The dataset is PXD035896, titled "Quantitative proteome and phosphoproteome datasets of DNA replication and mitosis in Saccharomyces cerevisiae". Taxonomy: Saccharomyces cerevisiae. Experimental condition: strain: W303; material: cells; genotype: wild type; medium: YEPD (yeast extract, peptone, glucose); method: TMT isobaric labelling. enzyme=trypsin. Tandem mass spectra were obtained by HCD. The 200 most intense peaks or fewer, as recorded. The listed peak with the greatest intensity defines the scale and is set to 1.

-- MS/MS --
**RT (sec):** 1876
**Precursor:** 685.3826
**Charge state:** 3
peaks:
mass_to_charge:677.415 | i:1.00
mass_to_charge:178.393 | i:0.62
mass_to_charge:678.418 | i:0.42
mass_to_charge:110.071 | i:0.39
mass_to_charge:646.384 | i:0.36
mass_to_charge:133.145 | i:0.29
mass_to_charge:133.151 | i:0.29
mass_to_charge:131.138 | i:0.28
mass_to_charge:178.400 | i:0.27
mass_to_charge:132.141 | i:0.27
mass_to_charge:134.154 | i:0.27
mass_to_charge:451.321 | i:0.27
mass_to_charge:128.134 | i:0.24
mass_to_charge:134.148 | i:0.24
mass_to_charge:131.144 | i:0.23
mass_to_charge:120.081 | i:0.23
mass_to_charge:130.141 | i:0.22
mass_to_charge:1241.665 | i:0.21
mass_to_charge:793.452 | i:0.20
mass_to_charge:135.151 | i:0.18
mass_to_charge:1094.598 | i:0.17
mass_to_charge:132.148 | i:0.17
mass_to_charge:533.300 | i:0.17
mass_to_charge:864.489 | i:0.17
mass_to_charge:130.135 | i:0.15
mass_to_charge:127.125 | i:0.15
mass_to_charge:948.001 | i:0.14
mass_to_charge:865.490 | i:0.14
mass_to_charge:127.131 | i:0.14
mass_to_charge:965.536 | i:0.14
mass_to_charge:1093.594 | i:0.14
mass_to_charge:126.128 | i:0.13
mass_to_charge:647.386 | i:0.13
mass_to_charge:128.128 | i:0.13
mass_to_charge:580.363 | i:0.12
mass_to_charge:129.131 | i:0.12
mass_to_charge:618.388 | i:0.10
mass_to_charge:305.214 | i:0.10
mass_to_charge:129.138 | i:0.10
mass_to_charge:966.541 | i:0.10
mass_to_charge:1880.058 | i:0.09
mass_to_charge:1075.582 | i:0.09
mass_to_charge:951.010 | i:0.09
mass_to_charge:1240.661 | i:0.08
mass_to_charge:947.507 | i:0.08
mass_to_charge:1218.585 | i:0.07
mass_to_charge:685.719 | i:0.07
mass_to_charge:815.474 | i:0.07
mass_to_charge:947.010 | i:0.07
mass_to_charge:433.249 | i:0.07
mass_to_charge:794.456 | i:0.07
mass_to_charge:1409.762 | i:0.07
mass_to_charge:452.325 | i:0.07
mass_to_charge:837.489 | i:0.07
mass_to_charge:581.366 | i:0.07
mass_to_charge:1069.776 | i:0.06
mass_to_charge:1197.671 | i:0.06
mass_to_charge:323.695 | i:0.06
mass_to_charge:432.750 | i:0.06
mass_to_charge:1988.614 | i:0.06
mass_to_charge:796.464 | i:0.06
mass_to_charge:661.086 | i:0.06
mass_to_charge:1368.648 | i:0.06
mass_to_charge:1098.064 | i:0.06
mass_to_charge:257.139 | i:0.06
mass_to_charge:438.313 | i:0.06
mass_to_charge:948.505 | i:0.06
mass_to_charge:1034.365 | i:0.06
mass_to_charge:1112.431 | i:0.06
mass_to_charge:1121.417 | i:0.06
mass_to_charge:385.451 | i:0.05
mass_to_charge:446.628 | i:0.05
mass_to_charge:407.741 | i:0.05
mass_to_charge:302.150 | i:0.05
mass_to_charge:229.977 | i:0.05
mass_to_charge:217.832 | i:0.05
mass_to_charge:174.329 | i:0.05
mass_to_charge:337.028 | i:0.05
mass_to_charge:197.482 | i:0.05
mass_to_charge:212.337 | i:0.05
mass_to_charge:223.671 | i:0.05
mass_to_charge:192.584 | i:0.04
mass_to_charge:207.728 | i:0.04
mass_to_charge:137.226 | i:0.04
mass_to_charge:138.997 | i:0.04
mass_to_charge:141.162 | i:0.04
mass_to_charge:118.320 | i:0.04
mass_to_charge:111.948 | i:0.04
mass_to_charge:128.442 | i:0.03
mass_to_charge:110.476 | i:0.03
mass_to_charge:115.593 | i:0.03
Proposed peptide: (+304.21)-NNIFATQFHPEK(+304.21) - very high, 99%
Modified residues: a TMTpro tag on the N-terminus and a TMTpro tag on K12 | Molecular formula: C82[13C]14H146N20[15N]4O25 | Monoisotopic mass: 2053.1242 Da | Share of listed intensity explained: 69% | Bond coverage: 10 of 11 | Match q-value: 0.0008 | Protein: Imidazole glycerol phosphate synthase hisHF (HIS7, P33734) | Protein positions: 185-196 | Organism: Saccharomyces cerevisiae | Precursor neutral mass: 2053.126 Da
Identified fragments: 451.32: y1+; 580.36: y2+; 677.42: y3+; 407.74: y4++; 533.30: b2+; 646.38: b3+; 793.45: b4+; 864.49: b5+; 965.54: b6+; 1093.59: b7+; 1240.66: b8+; 796.46: y4-H2O+; 1075.58: b7-H2O+; 618.39: a3+; 110.07: imm. H; 120.08: imm. F; 305.21: whole tag; 126.13: reporter; 127.13: reporter; 127.13: reporter; 128.13: reporter; 128.13: reporter; 129.13: reporter; 129.14: reporter; 130.14: reporter; 130.14: reporter; 131.14: reporter; 131.14: reporter; 132.14: reporter; 132.15: reporter; 133.15: reporter; 133.15: reporter; 134.15: reporter; 134.15: reporter; 135.15: reporter; 452.33: y1+ isotope; 581.37: y2+ isotope; 647.39: b3+ isotope; 678.42: y3+ isotope; 794.46: b4+ isotope; 865.49: b5+ isotope; 966.54: b6+ isotope; 1094.60: b7+ isotope